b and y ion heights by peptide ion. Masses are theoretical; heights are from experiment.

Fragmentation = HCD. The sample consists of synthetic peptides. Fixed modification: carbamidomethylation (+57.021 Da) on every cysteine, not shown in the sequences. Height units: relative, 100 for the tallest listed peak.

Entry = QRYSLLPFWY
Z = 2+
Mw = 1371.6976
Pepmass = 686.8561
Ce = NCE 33
mz, RA [%], assignment
182.08, 4, y1
285.17, 3, b2
368.16, 24, y2
429.75, 10, b7^2
535.26, 3, b4
596.32, 6, b9^2
612.28, 15, y4
648.35, 19, b5
761.43, 100, b6
1005.55, 82, b8

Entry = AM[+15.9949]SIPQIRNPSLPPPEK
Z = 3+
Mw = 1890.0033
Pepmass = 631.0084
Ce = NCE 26
mz, RA [%], assignment
147.11, 1, y1
219.08, 14, b2
284.16, 1, y5^2
306.11, 8, b3
419.20, 5, b4
432.74, 1, y8^2
457.25, 1, b8^2
470.26, 2, y4
514.27, 1, b9^2
567.31, 15, y5
567.82, 3, y10^2
606.31, 1, b11^2
624.36, 1, y11^2
680.40, 1, y6
688.39, 2, y12^2
736.91, 100, y13^2
793.46, 8, y14^2
836.97, 52, y15^2
864.48, 1, y8
978.53, 1, y9
1027.54, 1, b9

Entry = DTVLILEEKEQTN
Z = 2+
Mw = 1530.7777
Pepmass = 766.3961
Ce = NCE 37
mz, RA [%], assignment
133.06, 27, y1
217.08, 48, b2
234.11, 17, y2
316.15, 100, b3
362.17, 4, y3
429.23, 59, b4
542.32, 11, b5
619.30, 18, y5
655.40, 1, b6
748.35, 10, y6
877.39, 10, y7
990.47, 12, y8
1103.56, 4, y9
1170.63, 2, b10
1216.64, 1, y10